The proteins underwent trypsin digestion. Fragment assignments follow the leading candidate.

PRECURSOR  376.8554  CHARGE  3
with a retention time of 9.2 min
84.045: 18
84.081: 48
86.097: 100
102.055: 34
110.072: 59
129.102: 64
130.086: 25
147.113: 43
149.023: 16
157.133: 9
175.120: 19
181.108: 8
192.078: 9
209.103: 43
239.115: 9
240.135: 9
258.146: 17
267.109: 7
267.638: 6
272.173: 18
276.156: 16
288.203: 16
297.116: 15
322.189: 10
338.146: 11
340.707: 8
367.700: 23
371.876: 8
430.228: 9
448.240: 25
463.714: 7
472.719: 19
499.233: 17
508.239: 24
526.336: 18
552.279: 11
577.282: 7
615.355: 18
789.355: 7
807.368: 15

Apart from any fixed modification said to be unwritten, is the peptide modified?
No, there is none to report.

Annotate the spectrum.
y1 +K at 147.113, y2 +E at 276.156, y4 +AT at 448.240, y5 +E at 577.282, y7 +ET at 807.368, y8 2+ +H at 472.719, y9 2+ +A at 508.239, b3 +LAH at 322.189, b5 +ET at 552.279, y1-H2O at 129.102, y1-NH3 at 130.086, y2-H2O at 258.146, y4-H2O at 430.228, y7-H2O at 789.355, y8-H2O 2+ at 463.714, y9-H2O 2+ at 499.233, b5-H2O 2+ at 267.638, a2 at 157.133, internal AH-CO at 181.108, internal AH at 209.103, internal HE-CO at 239.115, internal HE at 267.109, internal AHE at 338.146, E-H2O immonium at 84.045, K-NH3 immonium at 84.081, L/I immonium at 86.097, E immonium at 102.055, H immonium at 110.072

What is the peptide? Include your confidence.
1) LAHETEATEK (confidence 0.99)

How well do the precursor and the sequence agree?
Referenced to the computed m/z of 376.8559, the error is -1.3 ppm.

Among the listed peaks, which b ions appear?
b3 and b5.